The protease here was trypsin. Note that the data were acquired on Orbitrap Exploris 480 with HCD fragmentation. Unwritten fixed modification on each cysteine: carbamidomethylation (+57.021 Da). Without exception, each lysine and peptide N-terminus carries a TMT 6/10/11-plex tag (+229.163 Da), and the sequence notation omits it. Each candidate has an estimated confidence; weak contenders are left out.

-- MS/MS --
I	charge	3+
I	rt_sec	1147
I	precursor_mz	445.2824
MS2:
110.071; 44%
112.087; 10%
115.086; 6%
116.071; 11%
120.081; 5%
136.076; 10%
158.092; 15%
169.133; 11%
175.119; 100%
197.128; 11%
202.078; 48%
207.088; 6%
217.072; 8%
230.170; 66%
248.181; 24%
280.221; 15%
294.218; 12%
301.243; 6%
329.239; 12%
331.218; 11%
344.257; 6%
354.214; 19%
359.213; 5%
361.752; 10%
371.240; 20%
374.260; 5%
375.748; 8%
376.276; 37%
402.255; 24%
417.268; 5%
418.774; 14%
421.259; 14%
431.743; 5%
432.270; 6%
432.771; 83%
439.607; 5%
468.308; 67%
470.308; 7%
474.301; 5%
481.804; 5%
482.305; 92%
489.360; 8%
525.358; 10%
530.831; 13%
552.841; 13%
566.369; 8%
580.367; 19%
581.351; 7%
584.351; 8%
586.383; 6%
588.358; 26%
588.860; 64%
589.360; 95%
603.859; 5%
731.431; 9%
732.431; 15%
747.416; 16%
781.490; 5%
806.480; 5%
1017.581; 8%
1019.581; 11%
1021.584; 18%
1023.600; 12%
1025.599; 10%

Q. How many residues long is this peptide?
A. Residue count: 7.

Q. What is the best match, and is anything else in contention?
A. KYNVPVR
Match probability: 0.99

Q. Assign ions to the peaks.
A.
112.087  imm. R-17
136.076  imm. Y
158.092  y1-17
175.119  y1
230.170  intact tag
294.218  b1^2
354.214  y3-17
371.240  y3
375.748  b2^2
432.771  b3^2
439.607  prec-17^3
470.308  y4
482.305  b4^2
530.831  b5^2
580.367  b6^2
584.351  y5
747.416  y6

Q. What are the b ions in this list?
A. b1, b2, b3, b4, b5 and b6.

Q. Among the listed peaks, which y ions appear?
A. y1, y3, y4, y5 and y6.

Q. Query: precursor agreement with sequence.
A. Calculation gives m/z 445.2834, hence an error of -2.2 ppm.